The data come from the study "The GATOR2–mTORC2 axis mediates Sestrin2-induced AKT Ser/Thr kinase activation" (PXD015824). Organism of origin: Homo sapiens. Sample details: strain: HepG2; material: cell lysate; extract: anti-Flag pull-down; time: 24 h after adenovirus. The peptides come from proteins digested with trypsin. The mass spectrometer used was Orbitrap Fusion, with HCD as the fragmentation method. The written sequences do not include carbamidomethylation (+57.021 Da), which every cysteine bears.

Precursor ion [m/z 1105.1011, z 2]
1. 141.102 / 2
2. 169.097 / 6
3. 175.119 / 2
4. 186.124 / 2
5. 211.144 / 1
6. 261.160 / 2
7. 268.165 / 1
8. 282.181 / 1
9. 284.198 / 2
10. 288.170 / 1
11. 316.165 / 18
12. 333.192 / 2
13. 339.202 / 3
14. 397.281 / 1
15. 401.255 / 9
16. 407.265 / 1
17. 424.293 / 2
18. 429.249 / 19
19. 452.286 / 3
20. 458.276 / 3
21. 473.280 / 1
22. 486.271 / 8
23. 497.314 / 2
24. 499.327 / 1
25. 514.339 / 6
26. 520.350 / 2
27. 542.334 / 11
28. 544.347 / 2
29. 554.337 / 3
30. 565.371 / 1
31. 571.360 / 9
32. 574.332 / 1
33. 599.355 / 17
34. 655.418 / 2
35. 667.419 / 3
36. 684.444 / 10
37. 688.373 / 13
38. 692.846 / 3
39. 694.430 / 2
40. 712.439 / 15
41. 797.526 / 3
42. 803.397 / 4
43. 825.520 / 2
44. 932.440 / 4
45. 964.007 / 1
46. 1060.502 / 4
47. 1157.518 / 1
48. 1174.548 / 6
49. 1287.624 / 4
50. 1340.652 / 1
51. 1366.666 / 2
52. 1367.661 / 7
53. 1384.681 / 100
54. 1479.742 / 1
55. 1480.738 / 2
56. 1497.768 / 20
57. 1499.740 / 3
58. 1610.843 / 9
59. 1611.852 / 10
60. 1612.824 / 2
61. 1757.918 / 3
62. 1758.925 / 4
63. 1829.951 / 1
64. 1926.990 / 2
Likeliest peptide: KLNIKDLLSQMHHYNAGVK (tentative)
Interpreted peaks:
339.202	b3-17
452.286	b4-17
684.444	a6
692.846	y12^2
694.430	b6-18
712.439	b6
797.526	a7
825.520	b7
1366.666	y12-18
1367.661	y12-17
1384.681	y12
1479.742	y13-18
1480.738	y13-17
1497.768	y13